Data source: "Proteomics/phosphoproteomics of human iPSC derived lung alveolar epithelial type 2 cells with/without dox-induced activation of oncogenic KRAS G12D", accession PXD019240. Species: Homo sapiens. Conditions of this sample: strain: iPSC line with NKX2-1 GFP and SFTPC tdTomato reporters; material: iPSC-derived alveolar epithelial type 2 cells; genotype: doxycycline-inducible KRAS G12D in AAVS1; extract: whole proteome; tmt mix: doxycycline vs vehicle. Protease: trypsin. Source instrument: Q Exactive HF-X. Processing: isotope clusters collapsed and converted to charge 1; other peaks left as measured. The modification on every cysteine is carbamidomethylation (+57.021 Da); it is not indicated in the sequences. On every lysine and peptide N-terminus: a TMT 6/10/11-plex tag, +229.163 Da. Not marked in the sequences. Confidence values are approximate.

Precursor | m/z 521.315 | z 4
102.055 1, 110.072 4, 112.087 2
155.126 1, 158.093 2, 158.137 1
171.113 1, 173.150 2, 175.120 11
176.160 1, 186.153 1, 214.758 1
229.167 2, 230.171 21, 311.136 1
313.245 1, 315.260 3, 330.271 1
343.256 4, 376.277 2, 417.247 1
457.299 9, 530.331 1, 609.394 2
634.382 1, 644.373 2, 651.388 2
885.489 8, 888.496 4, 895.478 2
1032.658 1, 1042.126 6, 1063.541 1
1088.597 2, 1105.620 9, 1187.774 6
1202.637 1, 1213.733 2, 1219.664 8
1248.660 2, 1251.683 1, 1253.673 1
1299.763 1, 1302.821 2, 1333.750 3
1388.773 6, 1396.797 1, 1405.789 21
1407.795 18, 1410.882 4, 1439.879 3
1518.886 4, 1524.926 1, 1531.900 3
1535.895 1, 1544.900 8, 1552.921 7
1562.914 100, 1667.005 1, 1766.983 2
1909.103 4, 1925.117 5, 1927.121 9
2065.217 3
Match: QKKDNHNLIER
Confidence: fairly confident
Other contenders: none
Mods: only the fixed ones | Matched intensity: 18% | Bonds covered: 5 of 10 | Residues whose order the peaks leave open: Q1-D4, N5-H6, I9-E10
Fragment matches: 102.055 is Imm-E | 110.072 is Imm-H | 112.087 is Imm-R-NH3 | 158.093 is y1-NH3 | 175.120 is y1 | 230.171 is intact tag | 417.247 is y3 | 530.331 is y4 | 644.373 is y5 | 895.478 is y7 | 1187.774 is b4 | 1524.926 is a7 | 1535.895 is b7-NH3 | 1552.921 is b7